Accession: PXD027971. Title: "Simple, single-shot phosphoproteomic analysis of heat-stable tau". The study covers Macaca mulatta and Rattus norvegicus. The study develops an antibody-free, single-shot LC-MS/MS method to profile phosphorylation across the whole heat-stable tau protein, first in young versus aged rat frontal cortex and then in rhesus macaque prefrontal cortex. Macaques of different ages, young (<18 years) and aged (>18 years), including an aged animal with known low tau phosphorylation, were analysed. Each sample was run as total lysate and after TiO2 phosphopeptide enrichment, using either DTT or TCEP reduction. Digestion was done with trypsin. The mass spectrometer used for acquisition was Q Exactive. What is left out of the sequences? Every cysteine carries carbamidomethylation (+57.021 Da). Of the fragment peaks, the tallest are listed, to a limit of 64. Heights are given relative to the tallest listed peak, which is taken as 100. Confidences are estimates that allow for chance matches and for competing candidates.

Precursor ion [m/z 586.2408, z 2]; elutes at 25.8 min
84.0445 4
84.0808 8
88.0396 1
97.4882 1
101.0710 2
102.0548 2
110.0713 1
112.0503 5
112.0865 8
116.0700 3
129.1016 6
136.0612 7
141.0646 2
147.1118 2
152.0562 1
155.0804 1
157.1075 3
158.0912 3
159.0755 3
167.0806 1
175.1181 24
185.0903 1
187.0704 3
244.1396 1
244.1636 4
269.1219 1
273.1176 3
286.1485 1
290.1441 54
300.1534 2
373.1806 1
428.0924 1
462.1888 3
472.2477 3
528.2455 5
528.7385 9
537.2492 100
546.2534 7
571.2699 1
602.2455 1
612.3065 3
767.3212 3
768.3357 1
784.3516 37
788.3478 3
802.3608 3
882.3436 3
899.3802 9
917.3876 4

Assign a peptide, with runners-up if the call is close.
1. RESVAS[Phospho]GDDR, 99%

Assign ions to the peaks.
imm E-H2O at 84.04 | imm D at 88.04 | imm E at 102.05 | imm R-NH3 at 112.09 | y1-H2O at 157.11 | y1-NH3 at 158.09 | y1 at 175.12 | b2-NH3 at 269.12 | y2-NH3 at 273.12 | b2 at 286.15 | y2 at 290.14 | b3 at 373.18 | y4 at 462.19 | b4 at 472.25 | precursor-H3PO4++ at 537.25 | y6-H3PO4 at 602.25 | b6-H3PO4 at 612.31 | b8-H3PO4 at 784.35 | y8-H3PO4 at 788.35 | b9-H3PO4 at 899.38 | y9-H3PO4 at 917.39